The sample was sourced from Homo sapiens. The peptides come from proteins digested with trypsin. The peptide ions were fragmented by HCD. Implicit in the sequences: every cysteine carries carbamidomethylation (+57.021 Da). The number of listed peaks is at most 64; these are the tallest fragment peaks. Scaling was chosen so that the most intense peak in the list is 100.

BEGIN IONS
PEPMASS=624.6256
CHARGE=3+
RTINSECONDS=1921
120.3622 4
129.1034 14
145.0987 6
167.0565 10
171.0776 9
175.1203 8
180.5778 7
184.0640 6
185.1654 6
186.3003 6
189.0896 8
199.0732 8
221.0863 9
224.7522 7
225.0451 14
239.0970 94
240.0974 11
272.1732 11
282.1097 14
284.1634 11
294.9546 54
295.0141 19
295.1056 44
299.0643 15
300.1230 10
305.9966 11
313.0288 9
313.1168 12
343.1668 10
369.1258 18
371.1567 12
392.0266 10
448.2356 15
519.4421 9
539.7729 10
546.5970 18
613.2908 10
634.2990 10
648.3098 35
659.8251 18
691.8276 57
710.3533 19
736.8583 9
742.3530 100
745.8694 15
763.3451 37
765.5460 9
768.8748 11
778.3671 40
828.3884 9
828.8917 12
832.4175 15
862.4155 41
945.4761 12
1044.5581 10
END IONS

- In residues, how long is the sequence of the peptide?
  Length: 17 residues.

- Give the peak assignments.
  y13^2+ = 742.3530; y12^2+ = 691.8276; y7 = 862.4155; y6 = 763.3451; y11^2+ = 648.3098; y13-64^2+ = 710.3533; y12-64^2+ = 659.8251; y3 = 448.2356; y15^2+ isotope = 828.8917; b4-18 = 371.1567; y14-18^2+ = 768.8748; b3-18 = 300.1230; y5 = 634.2990; y15^2+ = 828.3884; b2-18 = 199.0732; a2 = 189.0896; y1 = 175.1203

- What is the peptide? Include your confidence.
  ESTATSAM[+15.9949]SKVEADSWR
Confidence: 0.99

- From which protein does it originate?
  Probable ATP-dependent RNA helicase DDX43 (DDX43, Q9NXZ2), residues 201 to 217.

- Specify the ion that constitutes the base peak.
  Assignment for m/z 742.3530: y13^2+, i.e. the last 13 residues (TSAMSKVEADSWR), charge 2+.